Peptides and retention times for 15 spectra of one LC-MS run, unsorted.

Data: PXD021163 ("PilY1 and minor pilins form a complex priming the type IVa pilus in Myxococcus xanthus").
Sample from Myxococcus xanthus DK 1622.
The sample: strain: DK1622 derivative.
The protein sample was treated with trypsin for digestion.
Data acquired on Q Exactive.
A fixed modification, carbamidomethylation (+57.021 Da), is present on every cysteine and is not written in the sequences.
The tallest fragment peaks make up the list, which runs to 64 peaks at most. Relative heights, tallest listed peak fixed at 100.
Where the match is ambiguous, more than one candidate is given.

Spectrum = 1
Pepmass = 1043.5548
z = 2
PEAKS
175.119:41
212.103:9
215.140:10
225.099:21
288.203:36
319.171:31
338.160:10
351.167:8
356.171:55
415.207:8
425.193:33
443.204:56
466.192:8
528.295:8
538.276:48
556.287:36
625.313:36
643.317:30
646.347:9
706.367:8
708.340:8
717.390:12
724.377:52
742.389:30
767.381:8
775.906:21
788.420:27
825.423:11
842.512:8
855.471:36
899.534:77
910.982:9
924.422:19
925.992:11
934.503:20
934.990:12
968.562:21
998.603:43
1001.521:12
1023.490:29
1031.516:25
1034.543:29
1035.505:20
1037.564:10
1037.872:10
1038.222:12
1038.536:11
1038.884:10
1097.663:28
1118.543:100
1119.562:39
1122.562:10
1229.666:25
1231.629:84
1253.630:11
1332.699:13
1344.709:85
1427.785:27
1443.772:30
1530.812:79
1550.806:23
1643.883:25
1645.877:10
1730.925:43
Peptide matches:
  AFHSLSVLLSNEAATQELR | 0.99
Peaks accounted for:
  175.12 y1
  225.10 internal HS
  288.20 y2
  338.16 b3-H2O
  356.17 b3
  415.21 a4
  425.19 b4-H2O
  443.20 b4
  528.30 b10²⁺
  538.28 b5-H2O
  556.29 b5
  625.31 b6-H2O
  643.32 b6
  646.35 y5
  717.39 y6
  724.38 b7-H2O
  742.39 b7
  788.42 y7
  855.47 b8
  925.99 y17-NH3²⁺
  934.50 y17²⁺
  968.56 b9
  1031.52 y9
  1034.54 precursor-H2O²⁺
  1037.56 b10-H2O
  1118.54 y10
  1231.63 y11
  1344.71 y12
  1443.77 y13
  1530.81 y14
  1643.88 y15
  1730.93 y16
Retention time: 75.4 min

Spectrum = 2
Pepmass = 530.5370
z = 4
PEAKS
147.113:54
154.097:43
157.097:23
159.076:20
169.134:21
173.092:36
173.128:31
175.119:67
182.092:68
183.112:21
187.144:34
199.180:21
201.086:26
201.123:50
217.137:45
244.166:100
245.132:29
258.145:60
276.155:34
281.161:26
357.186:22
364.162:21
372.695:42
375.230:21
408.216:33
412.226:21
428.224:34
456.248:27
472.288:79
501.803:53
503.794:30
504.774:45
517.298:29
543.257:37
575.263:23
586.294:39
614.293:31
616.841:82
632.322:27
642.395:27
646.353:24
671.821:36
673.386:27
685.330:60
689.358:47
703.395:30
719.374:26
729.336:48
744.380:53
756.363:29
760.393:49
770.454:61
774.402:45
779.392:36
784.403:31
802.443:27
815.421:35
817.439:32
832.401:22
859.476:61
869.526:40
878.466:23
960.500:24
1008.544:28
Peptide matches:
  RAEATGSTLPEHVQAVPTVR | 0.99
Peaks accounted for:
  175.12 y1
  357.19 b3
  364.16 internal PEH
  428.22 b4
  472.29 y4
  503.79 y9²⁺
  586.29 b6
  616.84 y11²⁺
  642.40 y6
  673.39 y12²⁺
  756.36 b8-H2O
  770.45 y7
  815.42 b16-H2O²⁺
  869.53 y8
Retention time: 37.5 min

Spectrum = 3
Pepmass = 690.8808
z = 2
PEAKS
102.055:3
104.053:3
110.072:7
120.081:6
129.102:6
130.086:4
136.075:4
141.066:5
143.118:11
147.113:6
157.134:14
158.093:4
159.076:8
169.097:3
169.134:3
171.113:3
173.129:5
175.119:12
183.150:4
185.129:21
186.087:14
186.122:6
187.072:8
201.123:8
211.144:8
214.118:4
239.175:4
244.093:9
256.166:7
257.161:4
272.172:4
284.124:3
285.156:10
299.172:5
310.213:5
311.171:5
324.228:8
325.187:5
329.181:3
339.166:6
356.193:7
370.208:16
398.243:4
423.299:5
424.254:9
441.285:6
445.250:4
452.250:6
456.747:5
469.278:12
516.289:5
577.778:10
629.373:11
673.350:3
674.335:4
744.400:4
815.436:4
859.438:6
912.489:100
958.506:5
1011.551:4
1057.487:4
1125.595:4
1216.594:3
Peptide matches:
  ALANVPADIAGGVGR | 0.99
Peaks accounted for:
  157.13 a2
  158.09 y1-NH3
  159.08 internal AD-CO
  169.10 internal PA
  175.12 y1
  185.13 b2
  186.09 internal AN
  186.12 internal NV-CO
  187.07 internal AD
  214.12 internal NV
  256.17 b3
  284.12 internal PAD
  285.16 internal ANV
  299.17 internal LAN
  311.17 internal NVP
  370.21 b4
  398.24 internal LANV
  441.29 a5
  445.25 y5
  452.25 b5-NH3
  456.75 y10²⁺
  469.28 b5
  516.29 y6
  629.37 y7
  744.40 y8
  815.44 y9
  912.49 y10
  1011.55 y11
  1125.60 y12
Retention time: 56.9 min

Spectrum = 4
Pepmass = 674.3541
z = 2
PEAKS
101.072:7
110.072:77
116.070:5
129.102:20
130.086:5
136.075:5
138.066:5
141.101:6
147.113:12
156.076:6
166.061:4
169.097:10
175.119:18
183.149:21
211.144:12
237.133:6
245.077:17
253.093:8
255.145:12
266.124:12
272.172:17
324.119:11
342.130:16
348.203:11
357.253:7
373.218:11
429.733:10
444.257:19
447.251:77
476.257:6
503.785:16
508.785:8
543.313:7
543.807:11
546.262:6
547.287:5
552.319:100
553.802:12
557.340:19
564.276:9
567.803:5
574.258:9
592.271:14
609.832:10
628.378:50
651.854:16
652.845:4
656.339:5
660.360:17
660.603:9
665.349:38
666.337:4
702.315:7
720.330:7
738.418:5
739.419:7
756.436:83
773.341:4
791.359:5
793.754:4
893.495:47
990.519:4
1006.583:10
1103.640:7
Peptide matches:
  EDPLHQAIATPR | 0.99
Peaks accounted for:
  101.07 imm Q
  110.07 imm H
  175.12 y1
  183.15 internal PL-CO
  211.14 internal PL
  245.08 b2
  255.15 y2-NH3
  266.12 internal HQ
  272.17 y2
  324.12 b3-H2O
  342.13 b3
  348.20 internal PLH
  373.22 y3
  444.26 y4
  447.25 y8²⁺
  543.31 y10-H2O²⁺
  543.81 y10-NH3²⁺
  552.32 y10²⁺
  557.34 y5
  564.28 a5
  574.26 b5-H2O
  592.27 b5
  609.83 y11²⁺
  628.38 y6
  665.35 precursor-H2O²⁺
  702.32 b6-H2O
  720.33 b6
  738.42 y7-H2O
  756.44 y7
  893.50 y8
  1006.58 y9
  1103.64 y10
Retention time: 37.9 min

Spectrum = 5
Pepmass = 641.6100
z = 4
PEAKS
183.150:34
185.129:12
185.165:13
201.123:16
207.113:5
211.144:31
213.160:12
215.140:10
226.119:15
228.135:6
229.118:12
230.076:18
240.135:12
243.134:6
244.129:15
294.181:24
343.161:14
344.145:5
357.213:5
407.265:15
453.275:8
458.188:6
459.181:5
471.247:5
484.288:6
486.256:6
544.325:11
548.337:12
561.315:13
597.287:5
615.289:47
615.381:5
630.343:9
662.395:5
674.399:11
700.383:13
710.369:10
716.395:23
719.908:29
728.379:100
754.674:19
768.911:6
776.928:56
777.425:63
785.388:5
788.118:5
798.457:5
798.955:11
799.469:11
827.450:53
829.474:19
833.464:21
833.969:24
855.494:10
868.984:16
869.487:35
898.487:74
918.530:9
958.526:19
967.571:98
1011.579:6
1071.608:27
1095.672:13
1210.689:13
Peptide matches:
  KEDLEIVAINDLDKPAALAHLFK | 0.99
Peaks accounted for:
  185.13 internal AI
  185.17 internal IV-CO
  201.12 internal DL-CO
  213.16 internal IV
  215.14 internal LE-CO
  228.14 internal IN
  229.12 internal DL
  230.08 internal ND
  240.14 b2-H2O
  243.13 internal LE
  244.13 internal DK
  294.18 y2
  343.16 internal IND
  344.15 internal DLD
  357.21 internal LDK
  407.27 y3
  458.19 internal NDLD
  471.25 internal DLEI
  484.29 y9²⁺
  486.26 b4
  544.33 y4
  548.34 y10²⁺
  561.32 internal PAALAH
  597.29 b5-H2O
  615.29 b5
  662.40 y12²⁺
  700.38 a6
  710.37 b6-H2O
  719.91 y13²⁺
  728.38 b6
  776.93 y14²⁺
  777.43 y14²⁺ 13C
  799.47 y7
  827.45 b7
  833.46 y15²⁺
  833.97 y15²⁺ 13C
  868.98 y16²⁺
  898.49 b8
  918.53 y17²⁺
  967.57 y9
  1011.58 b9
  1095.67 y10
  1210.69 y11
Retention time: 92.3 min

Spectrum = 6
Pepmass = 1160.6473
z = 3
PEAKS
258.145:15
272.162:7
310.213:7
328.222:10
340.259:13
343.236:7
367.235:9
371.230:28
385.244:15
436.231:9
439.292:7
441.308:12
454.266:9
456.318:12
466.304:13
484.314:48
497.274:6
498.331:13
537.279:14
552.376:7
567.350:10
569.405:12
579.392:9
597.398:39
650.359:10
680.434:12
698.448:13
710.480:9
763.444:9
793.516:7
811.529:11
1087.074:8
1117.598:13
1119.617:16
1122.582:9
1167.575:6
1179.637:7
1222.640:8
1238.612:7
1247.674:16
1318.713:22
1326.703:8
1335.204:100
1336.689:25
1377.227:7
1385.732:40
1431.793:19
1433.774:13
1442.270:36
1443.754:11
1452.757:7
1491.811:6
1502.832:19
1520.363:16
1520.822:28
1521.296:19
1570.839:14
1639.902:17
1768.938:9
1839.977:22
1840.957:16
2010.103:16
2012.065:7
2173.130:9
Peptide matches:
  LLITGVLTPQSLAYGIAEHALAQGAEVLLTGFGR | 0.99
Peaks accounted for:
  258.15 internal TGV
  272.16 internal ITG
  310.21 internal LIT-H2O
  328.22 internal LIT
  340.26 b3
  371.23 internal ITGV
  385.24 internal LITG
  436.23 y4
  441.31 b4
  497.27 internal PQSLA
  498.33 b5
  537.28 y5
  569.41 a6
  579.39 b6-H2O
  597.40 b6
  650.36 y6
  710.48 b7
  763.44 y7
  793.52 b8-H2O
  811.53 b8
  1087.07 y21²⁺
  1119.62 y11
  1122.58 y22²⁺
  1222.64 y24²⁺
  1247.67 y12
  1318.71 y13
  1326.70 y26-NH3²⁺
  1335.20 y26²⁺
  1377.23 y27-NH3²⁺
  1385.73 y27²⁺
  1431.79 y14
  1433.77 y28-NH3²⁺
  1442.27 y28²⁺
  1491.81 y29²⁺
  1502.83 y15
  1570.84 y31²⁺
  1639.90 y16
  1768.94 y17
  1839.98 y18
  2010.10 y20
  2173.13 y21
Retention time: 119.7 min

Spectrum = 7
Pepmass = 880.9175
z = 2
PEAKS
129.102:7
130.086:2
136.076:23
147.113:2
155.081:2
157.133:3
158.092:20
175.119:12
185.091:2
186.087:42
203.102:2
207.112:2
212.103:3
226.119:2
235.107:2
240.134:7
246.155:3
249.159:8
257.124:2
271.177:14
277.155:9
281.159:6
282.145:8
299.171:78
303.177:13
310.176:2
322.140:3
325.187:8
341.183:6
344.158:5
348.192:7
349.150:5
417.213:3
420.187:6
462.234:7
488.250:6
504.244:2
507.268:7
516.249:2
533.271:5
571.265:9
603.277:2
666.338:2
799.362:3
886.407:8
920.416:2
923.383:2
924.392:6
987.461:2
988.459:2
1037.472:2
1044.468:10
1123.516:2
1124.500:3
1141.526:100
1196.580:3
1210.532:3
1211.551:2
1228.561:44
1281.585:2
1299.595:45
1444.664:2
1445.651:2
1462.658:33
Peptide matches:
  NALYASPGTSYENFAR | 0.99
Peaks accounted for:
  136.08 imm Y
  155.08 internal PG
  158.09 a2
  175.12 y1
  185.09 internal SP
  186.09 b2
  207.11 internal YA-CO
  235.11 internal YA
  246.16 y2
  249.16 internal LY-CO
  271.18 a3
  277.16 internal LY
  281.16 b3-H2O
  282.15 b3-NH3
  299.17 b3
  322.14 internal YAS
  348.19 internal ALY
  462.23 b4
  507.27 y4
  516.25 b5-NH3
  533.27 b5
  571.27 y10²⁺
  603.28 b6-NH3
  886.41 y7
  987.46 y8
  988.46 y8 13C
  1044.47 y9
  1123.52 y10-H2O
  1124.50 y10-NH3
  1141.53 y10
  1228.56 y11
  1281.59 y12-H2O
  1299.60 y12
  1462.66 y13
Retention time: 54.5 min

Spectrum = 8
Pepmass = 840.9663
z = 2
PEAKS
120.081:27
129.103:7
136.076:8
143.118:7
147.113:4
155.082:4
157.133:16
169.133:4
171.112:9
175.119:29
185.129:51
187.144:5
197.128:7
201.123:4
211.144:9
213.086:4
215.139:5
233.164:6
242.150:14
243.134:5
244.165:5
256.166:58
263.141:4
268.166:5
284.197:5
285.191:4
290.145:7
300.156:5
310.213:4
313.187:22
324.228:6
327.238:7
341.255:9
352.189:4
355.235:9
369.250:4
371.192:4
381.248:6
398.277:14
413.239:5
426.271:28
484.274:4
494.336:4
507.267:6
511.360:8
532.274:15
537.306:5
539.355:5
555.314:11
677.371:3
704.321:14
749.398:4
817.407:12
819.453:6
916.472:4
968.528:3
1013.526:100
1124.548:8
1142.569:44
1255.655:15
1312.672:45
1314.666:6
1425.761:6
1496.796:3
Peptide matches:
  LAALGIEPVLGDLEDR | 0.99
Peaks accounted for:
  143.12 internal LG-CO
  157.13 a2
  169.13 internal PV-CO
  171.11 internal LG
  175.12 y1
  185.13 b2
  197.13 internal PV
  215.14 internal IE-CO
  242.15 internal ALG
  243.13 internal IE
  256.17 b3
  284.20 internal LGI
  290.15 y2
  300.16 internal GIE
  310.21 internal PVL
  313.19 internal AALG
  341.26 a4
  355.24 internal ALGI
  369.25 b4
  398.28 a5
  413.24 internal LGIE
  426.27 b5
  507.27 y9²⁺
  511.36 a6
  532.27 y4
  539.36 b6
  704.32 y6
  817.41 y7
  916.47 y8
  1013.53 y9
  1142.57 y10
  1255.66 y11
  1312.67 y12
  1425.76 y13
  1496.80 y14
Retention time: 93.5 min

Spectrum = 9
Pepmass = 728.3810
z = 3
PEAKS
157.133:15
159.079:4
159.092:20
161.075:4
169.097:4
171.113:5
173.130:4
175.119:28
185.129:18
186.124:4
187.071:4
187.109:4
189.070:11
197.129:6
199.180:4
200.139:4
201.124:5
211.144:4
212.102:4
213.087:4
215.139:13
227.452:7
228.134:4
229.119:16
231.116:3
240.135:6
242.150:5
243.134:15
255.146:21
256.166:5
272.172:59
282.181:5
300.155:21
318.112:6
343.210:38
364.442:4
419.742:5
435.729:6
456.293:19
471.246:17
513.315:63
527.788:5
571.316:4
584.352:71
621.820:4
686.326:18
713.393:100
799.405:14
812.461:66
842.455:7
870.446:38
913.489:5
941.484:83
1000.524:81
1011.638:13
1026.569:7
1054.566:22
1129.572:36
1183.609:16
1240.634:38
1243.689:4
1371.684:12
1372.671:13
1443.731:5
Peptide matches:
  WRDVELAALEGMVEAGLAPR | 0.99
Peaks accounted for:
  157.13 internal LA-CO
  159.09 imm W
  161.08 internal GM-CO
  169.10 internal AP
  171.11 internal GL
  175.12 y1
  185.13 internal LA
  187.07 internal EG
  189.07 internal GM
  201.12 internal VE-CO
  215.14 internal EL-CO
  229.12 internal VE
  231.12 internal MV
  242.15 internal AGL
  243.13 internal EL
  255.15 y2-NH3
  256.17 internal LAA
  272.17 y2
  282.18 internal LAP
  300.16 internal LEG
  318.11 internal EGM
  343.21 y3
  435.73 b7²⁺
  456.29 y4
  471.25 b8²⁺
  513.32 y5
  527.79 b9²⁺
  584.35 y6
  686.33 b5
  713.39 y7
  799.41 b6
  812.46 y8
  842.46 a7
  870.45 b7
  913.49 a8
  941.48 b8
  1000.52 y10
  1026.57 a9
  1054.57 b9
  1129.57 y11
  1183.61 b10
  1240.63 b11
  1371.68 b12
Retention time: 109.7 min

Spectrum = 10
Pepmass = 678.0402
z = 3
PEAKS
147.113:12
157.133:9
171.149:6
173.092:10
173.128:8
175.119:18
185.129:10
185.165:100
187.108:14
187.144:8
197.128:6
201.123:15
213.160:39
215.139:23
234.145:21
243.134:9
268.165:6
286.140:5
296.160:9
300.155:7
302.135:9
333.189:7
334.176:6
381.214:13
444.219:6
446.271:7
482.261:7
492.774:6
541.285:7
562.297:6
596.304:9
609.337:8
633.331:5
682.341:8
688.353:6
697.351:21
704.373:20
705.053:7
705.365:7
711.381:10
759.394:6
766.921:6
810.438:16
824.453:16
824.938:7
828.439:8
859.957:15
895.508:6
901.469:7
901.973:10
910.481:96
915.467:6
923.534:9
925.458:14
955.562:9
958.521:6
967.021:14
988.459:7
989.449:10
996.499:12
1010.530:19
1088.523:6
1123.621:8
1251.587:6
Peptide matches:
  VLTADRPGLLADITNTFSK | 0.99
Peaks accounted for:
  147.11 y1
  157.13 internal LA-CO
  173.09 internal TA
  185.13 internal LA
  185.17 a2
  187.14 internal LT-CO
  197.13 internal LT-H2O
  213.16 b2
  215.14 internal LT
  234.15 y2
  268.17 internal PGL
  300.16 internal LAD
  381.21 y3
  444.22 internal TADR
  482.26 y4
  596.30 y5
  697.35 y6
  766.92 y14²⁺
  859.96 y16²⁺
  901.47 y17-H2O²⁺
  901.97 y17-NH3²⁺
  910.48 y17²⁺
  923.53 b9
  925.46 y8
  967.02 y18²⁺
  996.50 y9
Retention time: 86.3 min

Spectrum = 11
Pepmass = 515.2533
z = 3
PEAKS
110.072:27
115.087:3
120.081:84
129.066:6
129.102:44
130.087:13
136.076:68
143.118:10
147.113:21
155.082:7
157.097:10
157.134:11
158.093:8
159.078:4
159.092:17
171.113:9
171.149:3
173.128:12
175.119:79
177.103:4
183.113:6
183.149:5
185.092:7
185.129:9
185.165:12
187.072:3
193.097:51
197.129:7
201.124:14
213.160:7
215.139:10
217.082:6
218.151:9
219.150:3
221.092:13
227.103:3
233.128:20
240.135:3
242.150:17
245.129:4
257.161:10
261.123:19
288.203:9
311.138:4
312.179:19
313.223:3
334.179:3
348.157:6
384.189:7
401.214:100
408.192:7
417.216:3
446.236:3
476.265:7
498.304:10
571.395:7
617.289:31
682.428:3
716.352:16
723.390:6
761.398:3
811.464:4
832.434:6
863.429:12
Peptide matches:
  GYLSPYFVTDPER | 0.99
Peaks accounted for:
  120.08 imm F
  136.08 imm Y
  157.10 internal SP-CO
  158.09 y1-NH3
  173.13 internal LS-CO
  175.12 y1
  183.11 internal LS-H2O
  185.09 internal SP
  193.10 a2
  201.12 internal LS
  217.08 internal TD
  221.09 b2
  227.10 internal PE
  233.13 internal PY-CO
  261.12 internal PY
  311.14 internal YF
  334.18 b3
  348.16 internal SPY
  384.19 y3-NH3
  401.21 y3
  408.19 internal PYF
  617.29 y5
  716.35 y6
  863.43 y7
Retention time: 69.3 min

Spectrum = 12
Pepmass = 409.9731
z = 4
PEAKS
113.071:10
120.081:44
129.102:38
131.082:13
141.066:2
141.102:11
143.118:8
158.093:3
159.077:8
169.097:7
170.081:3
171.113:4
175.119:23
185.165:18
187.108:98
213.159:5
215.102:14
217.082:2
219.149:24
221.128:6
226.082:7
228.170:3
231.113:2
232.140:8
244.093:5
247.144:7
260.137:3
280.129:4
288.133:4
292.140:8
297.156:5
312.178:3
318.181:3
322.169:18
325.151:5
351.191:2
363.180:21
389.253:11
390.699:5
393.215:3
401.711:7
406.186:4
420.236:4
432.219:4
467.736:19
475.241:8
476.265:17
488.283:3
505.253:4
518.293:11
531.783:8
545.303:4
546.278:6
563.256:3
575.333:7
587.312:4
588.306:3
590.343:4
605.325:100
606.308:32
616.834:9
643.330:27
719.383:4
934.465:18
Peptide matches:
  GTFVAVKPGHPAYHR | 0.99
Peaks accounted for:
  120.08 imm F
  131.08 a2
  141.07 b2-H2O
  158.09 y1-NH3
  159.08 b2
  175.12 y1
  288.13 b3-H2O
  292.14 internal PGH
  312.18 y2
  318.18 internal FVA
  322.17 y5²⁺
  363.18 internal GHPA
  390.70 y6²⁺
  420.24 internal KPGH
  467.74 y8²⁺
  475.24 y3
  531.78 y9²⁺
  546.28 y4
  616.83 y11²⁺
  643.33 y5
  934.47 y8
Retention time: 21.6 min

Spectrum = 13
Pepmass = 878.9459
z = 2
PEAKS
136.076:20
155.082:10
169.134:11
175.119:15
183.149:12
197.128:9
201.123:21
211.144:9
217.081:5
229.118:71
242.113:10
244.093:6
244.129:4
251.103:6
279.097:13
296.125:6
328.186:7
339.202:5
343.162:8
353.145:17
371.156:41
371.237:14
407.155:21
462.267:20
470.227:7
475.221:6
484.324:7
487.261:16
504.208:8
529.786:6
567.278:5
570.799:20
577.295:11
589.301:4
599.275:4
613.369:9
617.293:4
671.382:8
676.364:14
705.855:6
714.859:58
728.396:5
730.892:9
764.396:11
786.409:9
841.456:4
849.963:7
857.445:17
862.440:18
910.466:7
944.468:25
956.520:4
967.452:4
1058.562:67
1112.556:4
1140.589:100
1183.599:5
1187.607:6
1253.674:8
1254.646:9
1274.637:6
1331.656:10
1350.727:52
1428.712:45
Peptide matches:
  YDQPLPVSEDELPVR | 0.99
Peaks accounted for:
  136.08 imm Y
  175.12 y1
  251.10 a2
  279.10 b2
  339.20 internal QPL
  371.24 y3
  407.16 b3
  484.32 y4
  504.21 b4
  570.80 y10²⁺
  589.30 a5
  613.37 y5
  617.29 b5
  728.40 y6
  730.89 y13-H2O²⁺
  857.45 y7
  944.47 y8
  1140.59 y10
  1253.67 y11
  1350.73 y12
Another precursor seems to contribute: VDDEGNTIKDETDFTVADAIPGSAR, charge 3, m/z 879.41; its peaks: y5 487.26, y7 671.38, y8 786.41, y10 956.52
Retention time: 66.0 min

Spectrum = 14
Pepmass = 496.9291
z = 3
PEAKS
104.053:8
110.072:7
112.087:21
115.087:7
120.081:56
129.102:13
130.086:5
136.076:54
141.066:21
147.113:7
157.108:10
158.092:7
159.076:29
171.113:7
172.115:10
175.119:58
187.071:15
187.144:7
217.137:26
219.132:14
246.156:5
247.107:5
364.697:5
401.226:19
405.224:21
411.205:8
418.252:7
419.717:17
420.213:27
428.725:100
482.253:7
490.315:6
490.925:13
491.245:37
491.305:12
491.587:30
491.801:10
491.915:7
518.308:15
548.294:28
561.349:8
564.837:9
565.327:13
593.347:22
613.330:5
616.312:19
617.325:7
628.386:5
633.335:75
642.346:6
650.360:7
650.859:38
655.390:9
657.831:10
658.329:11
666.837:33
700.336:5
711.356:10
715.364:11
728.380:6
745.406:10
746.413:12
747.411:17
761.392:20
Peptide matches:
  RTFIDQYFSRR | 0.99
Peaks accounted for:
  112.09 imm R-NH3
  120.08 imm F
  136.08 imm Y
  157.11 y1-H2O
  158.09 y1-NH3
  175.12 y1
  364.70 y5²⁺
  401.23 y3-NH3
  405.22 b3
  418.25 y3
  419.72 y6-H2O²⁺
  420.21 y6-NH3²⁺
  428.73 y6²⁺
  490.32 a4
  490.93 precursor-H2O³⁺
  518.31 b4
  548.29 y4-NH3
  616.31 y9²⁺
  633.34 b5
  657.83 b10²⁺
  658.33 y10-NH3²⁺
  666.84 y10²⁺
  711.36 y5-NH3
  728.38 y5
  761.39 b6
Retention time: 50.8 min

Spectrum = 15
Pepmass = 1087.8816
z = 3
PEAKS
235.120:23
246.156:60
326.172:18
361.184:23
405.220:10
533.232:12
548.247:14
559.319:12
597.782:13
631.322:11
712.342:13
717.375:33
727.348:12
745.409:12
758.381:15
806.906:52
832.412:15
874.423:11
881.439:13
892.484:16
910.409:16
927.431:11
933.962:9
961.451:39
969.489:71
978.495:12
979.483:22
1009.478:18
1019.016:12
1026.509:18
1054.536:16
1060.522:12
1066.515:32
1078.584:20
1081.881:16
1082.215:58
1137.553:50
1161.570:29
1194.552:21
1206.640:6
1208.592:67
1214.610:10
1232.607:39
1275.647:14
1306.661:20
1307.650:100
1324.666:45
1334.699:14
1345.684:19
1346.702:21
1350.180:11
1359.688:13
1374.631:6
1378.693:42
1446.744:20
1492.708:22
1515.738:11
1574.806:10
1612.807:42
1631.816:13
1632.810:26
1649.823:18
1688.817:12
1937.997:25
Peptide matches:
  QALDHFSQVQGLPVEPHAVAASFSLVGDDAR | 0.99
Peaks accounted for:
  235.12 internal PH
  246.16 y2
  326.17 internal PVE
  361.18 y3
  533.23 y5
  548.25 b5-NH3
  597.78 b11-NH3²⁺
  631.32 internal PVEPHA
  712.34 b6
  758.38 y15²⁺
  806.91 y16²⁺
  832.41 y8
  910.41 b8-NH3
  927.43 b8
  933.96 b17-NH3²⁺
  969.49 y19²⁺
  979.48 y9
  1009.48 b9-NH3
  1019.02 b19-NH3²⁺
  1026.51 b9
  1054.54 y21²⁺
  1066.52 y10
  1081.88 precursor-H2O³⁺
  1082.22 precursor-NH3³⁺
  1137.55 y11
  1194.55 b11-NH3
  1208.59 y12
  1275.65 y25²⁺
  1306.66 b12-H2O
  1307.65 y13
  1324.67 b12
  1378.69 y14
  1515.74 y15
  1612.81 y16
  1631.82 b15-H2O
  1632.81 b15-NH3
  1649.82 b15
Another precursor seems to contribute: IENENQTLATVSFQNYFR, charge 2, m/z 1087.53; its peaks: y5 727.35, y6 874.42, y7 961.45, y8 1060.52, y9 1161.57, y10 1232.61, y11 1345.68, y12 1446.74
Retention time: 84.2 min